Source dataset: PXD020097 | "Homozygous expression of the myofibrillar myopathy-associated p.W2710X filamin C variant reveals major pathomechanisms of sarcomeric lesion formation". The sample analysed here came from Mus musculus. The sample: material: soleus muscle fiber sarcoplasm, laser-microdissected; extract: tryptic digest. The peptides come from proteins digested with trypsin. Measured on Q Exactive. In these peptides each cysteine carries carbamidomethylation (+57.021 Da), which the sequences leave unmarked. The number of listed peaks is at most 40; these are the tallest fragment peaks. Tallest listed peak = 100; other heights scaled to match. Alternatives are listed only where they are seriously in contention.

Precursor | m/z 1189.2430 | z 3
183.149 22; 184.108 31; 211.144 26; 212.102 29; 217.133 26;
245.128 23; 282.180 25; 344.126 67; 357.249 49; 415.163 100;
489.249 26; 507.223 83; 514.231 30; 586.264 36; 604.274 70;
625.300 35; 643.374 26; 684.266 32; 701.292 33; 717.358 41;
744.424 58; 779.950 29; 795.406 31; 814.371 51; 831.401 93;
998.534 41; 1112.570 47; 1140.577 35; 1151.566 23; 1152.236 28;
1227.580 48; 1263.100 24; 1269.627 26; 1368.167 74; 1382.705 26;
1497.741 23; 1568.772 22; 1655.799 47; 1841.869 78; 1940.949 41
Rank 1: NPPFFDIPLAPMDAVVGESADLECHVTGTQPIK
How sure: very likely
Molecular formula: C159H245N39O50S2; Calculated monoisotopic mass: 3564.7269 Da; Matched intensity: 86%; Backbone bonds with an ion: 14 of 32; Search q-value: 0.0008; Protein: Titin (Ttn, A2ASS6); Organism: Mus musculus; Precursor neutral mass: 3564.707 Da
Explained peaks:
415.163 → int APMD
831.401 → b7
507.223 → int PFFD
1841.869 → y17
1368.167 → y26++
604.274 → int PPFFD
344.126 → int PMD
744.424 → y7
814.371 → b7-NH3
357.249 → y3
1227.580 → y23++
1112.570 → b10
1655.799 → y15
717.358 → int PPFFDI
586.264 → b5-NH3
625.300 → int PLAPMD
1140.577 → y10
701.292 → b6-NH3
184.108 → a2
514.231 → int PMDAV
212.102 → b2
1269.627 → y11
1382.705 → y12
643.374 → y6
489.249 → int PPFF
217.133 → int PF-CO
211.144 → int IP
282.180 → int PLA
1263.100 → y24++
1497.741 → y13
245.128 → int PF
1568.772 → y14
183.149 → int IP-CO